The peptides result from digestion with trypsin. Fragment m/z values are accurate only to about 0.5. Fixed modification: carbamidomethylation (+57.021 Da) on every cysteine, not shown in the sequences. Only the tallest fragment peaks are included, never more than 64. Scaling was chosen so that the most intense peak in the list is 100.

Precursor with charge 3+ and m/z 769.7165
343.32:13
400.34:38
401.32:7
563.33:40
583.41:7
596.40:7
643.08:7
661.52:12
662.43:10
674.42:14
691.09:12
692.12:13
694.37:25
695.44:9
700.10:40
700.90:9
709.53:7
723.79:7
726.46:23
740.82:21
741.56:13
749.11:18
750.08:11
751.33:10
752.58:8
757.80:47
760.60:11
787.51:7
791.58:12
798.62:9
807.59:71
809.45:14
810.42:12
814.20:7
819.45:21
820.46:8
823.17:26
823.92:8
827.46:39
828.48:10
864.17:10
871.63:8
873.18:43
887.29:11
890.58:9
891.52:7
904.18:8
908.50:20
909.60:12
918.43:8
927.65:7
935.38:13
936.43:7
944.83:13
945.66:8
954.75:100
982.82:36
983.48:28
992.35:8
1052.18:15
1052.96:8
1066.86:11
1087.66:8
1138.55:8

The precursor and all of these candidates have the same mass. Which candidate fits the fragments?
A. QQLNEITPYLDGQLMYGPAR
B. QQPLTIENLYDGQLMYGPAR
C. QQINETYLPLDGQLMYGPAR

Result: A, QQLNEITPYLDGQLMYGPAR. Series b and y, matched ions: 13 for A, 11 for B and 8 for C.

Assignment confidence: very high, 99%
Ion assignments: y3 at 343.32, y4 at 400.34, y4 isotope at 401.32, y5 at 563.33, b5-NH3 at 596.40, y6 at 694.37, y6 isotope at 695.44, b6 at 726.46, y13++ at 740.82, y14++ at 791.58, b14-H2O++ at 798.62, b14++ or y7 at 807.59, b7-H2O at 809.45, b7 at 827.46, b7 isotope at 828.48, b15-H2O++ at 864.17, b15++ at 873.18, b16++ at 954.75, b17++ at 982.82, b9 at 1087.66